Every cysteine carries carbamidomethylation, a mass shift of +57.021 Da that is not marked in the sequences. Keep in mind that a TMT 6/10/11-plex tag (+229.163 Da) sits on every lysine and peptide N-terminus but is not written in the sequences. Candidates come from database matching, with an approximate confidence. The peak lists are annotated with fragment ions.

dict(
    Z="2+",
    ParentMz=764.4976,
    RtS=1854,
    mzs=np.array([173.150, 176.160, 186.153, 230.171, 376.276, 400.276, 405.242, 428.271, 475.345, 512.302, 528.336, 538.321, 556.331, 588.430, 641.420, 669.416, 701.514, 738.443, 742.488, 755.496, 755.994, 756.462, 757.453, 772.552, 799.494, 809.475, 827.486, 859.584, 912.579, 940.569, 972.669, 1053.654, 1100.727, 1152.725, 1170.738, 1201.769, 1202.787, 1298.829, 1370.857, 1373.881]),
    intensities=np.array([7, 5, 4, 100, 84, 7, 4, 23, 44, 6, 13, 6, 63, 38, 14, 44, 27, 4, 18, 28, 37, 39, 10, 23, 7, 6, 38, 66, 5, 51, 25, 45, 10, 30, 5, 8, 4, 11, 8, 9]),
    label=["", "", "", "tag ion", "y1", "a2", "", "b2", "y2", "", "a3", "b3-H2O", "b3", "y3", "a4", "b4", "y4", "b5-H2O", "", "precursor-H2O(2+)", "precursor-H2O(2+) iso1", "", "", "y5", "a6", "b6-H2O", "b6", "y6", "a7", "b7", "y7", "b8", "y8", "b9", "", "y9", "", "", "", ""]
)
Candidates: {"PTQISALLVK": "very high"}
Intensity explained: 87%
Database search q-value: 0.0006
Source protein: Pherophorin domain-containing protein (CHLRE_04g221450v5, A0A2K3DUA6)
Position in protein: 224-233
Species: Chlamydomonas reinhardtii
Neutral mass: 1526.981 Da

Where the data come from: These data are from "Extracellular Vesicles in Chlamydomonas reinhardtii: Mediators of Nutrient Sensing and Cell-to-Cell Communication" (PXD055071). Biological source: Chlamydomonas reinhardtii. Recorded for this sample: material: extracellular vesicles from culture medium. Proteins were proteolysed with trypsin. The peptide ions were fragmented by HCD; the mass spectrometer was Orbitrap Fusion.